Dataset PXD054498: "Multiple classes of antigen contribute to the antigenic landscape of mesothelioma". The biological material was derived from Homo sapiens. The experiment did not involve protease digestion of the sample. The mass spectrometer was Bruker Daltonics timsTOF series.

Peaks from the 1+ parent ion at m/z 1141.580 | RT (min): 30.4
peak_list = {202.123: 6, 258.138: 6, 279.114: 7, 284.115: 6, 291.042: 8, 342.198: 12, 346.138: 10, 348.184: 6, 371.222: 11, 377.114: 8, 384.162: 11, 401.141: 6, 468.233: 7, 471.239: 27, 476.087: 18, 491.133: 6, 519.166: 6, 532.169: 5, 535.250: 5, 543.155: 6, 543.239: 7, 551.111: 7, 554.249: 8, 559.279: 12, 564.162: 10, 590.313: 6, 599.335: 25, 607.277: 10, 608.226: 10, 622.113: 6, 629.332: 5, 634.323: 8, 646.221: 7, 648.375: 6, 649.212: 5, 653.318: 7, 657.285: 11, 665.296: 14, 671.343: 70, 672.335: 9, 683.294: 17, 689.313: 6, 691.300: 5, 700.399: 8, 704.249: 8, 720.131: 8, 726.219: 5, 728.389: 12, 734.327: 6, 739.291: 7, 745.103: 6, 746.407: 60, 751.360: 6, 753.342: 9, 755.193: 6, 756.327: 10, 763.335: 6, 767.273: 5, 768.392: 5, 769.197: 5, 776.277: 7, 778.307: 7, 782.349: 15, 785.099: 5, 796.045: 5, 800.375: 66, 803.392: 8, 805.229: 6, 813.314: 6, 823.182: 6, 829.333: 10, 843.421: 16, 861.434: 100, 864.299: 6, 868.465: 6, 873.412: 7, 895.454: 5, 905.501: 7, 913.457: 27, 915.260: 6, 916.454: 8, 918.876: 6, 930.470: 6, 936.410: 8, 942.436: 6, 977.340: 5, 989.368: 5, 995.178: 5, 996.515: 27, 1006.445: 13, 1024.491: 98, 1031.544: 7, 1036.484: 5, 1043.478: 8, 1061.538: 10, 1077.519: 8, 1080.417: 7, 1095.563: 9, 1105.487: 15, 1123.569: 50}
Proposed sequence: EVIEKFDYV - secure, 99%
Elemental formula: C54H80N10O17
Theoretical neutral mass: 1140.5703 Da
Backbone bonds with an ion: 7 of 8
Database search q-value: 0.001
Protein match: Phosphomannomutase 1 (PMM1, Q92871)
Position in protein: 68-76
Taxon: Homo sapiens
Order taken from the database: E1-V2
Assignments:
258.138,internal-EK
342.198,b_3
371.222,internal-IEK
471.239,b_4
543.239,y_4
554.249,internal-KFDY
599.335,b_5
653.318,y_5-H2O
671.343,y_5
672.335,y_5 13C
728.389,b_6-H2O
746.407,b_6
800.375,y_6
843.421,b_7-H2O
861.434,b_7
895.454,y_7-H2O
913.457,y_7
1024.491,b_8
1123.569,p-H2O